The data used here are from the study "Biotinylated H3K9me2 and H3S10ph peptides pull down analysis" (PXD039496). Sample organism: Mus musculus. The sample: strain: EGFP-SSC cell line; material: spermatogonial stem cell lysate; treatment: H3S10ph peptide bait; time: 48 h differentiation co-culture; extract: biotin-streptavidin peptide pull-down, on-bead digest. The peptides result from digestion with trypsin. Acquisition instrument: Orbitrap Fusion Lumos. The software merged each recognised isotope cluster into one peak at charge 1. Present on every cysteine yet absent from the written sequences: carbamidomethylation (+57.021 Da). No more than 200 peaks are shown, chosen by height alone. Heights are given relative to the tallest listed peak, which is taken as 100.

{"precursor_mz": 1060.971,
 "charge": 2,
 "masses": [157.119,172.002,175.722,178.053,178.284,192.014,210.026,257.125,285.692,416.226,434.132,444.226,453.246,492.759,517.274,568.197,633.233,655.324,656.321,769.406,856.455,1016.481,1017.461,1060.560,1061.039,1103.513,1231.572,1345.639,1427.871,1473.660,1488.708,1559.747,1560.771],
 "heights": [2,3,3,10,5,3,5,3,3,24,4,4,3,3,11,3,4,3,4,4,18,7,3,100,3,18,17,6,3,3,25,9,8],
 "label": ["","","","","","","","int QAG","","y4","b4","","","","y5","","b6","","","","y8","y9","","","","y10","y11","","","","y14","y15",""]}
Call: TGDCQAGSLQSCPELTPGSR
Estimated probability: 90%
Other contenders: -
Mods: only the fixed ones; Elemental formula: C83H137N27O34S2; Intensity explained: 43%; Backbone bonds with an ion: 9 of 19; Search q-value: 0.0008; Organism: Mus musculus; Order taken from the database: T1-C4, G7-L9, P13-L15, P17-R20